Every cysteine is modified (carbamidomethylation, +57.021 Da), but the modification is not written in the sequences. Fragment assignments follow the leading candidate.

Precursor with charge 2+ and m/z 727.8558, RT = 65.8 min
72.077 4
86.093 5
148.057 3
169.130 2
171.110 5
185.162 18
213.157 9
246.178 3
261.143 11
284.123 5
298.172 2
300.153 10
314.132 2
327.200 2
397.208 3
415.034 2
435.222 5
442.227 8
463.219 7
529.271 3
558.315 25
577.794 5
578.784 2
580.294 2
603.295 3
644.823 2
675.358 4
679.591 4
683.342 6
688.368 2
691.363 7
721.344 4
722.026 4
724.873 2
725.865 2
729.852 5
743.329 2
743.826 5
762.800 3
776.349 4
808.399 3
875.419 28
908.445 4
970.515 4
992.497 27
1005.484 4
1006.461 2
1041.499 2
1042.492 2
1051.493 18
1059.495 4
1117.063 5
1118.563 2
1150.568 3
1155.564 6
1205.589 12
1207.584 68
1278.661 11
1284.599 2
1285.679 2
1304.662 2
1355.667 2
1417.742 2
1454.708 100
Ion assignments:
m/z 1454.708: prec
m/z 875.419: b8
m/z 992.497: y9
m/z 300.153: b3
m/z 463.219: b4
m/z 1155.564: y10
m/z 171.110: b2
m/z 435.222: a4
m/z 1059.495: b10
m/z 776.349: b7
m/z 1284.599: y11
m/z 1285.679: b12
m/z 580.294: y5
m/z 1041.499: b10-18
Candidates, best first:
1) VAEYPTDVPSLLE with a sodium ion in place of a proton (+21.982 Da) (unlocalised) (confidence 90%)
From protein: Succinate--CoA ligase [ADP-forming] subunit alpha (sucD, A0A1N5VFX6)
Species: Cuniculiplasma divulgatum

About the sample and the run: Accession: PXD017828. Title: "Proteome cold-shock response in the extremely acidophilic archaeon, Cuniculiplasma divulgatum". Source organism: Cuniculiplasma divulgatum. Experimental condition: strain: S5 (JCM 30642T); material: cells; medium: modified DSMZ medium 88. The peptides result from digestion with trypsin.